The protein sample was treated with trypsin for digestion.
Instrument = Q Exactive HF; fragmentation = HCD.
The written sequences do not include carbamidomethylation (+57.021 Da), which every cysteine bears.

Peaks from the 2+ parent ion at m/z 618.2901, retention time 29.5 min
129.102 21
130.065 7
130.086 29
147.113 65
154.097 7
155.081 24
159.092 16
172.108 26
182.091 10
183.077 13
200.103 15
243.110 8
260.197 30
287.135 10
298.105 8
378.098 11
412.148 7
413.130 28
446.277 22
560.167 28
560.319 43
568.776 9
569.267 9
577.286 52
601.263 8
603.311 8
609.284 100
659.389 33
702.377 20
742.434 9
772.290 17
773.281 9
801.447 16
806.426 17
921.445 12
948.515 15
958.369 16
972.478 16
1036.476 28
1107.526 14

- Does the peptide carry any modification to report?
  Yes, the peptide carries oxidation on M5.

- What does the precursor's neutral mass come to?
  1234.566 Da, from (m/z − 1.00728) × 2.

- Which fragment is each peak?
  y1-H2O = 129.102 | y1-NH3 = 130.086 | y1 = 147.113 | immonium W = 159.092 | a2 = 172.108 | b2-H2O = 182.091 | b2-NH3 = 183.077 | b2 = 200.103 | y2 = 260.197 | a3 = 287.135 | b3-NH3 = 298.105 | int DDM(ox) = 378.098 | b4-H2O = 412.148 | b4-NH3 = 413.130 | y3 = 446.277 | b5-NH3 = 560.167 | y4 = 560.319 | precursor-H2O++ = 609.284 | y5 = 659.389 | b7-H2O = 772.290 | b7-NH3 = 773.281 | y6 = 806.426 | y7 = 921.445 | b8-H2O = 958.369 | y8-CH4SO = 972.478 | y8 = 1036.476 | y9 = 1107.526

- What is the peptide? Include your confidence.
  QADDM(ox)VNWLK
Assignment confidence: very strong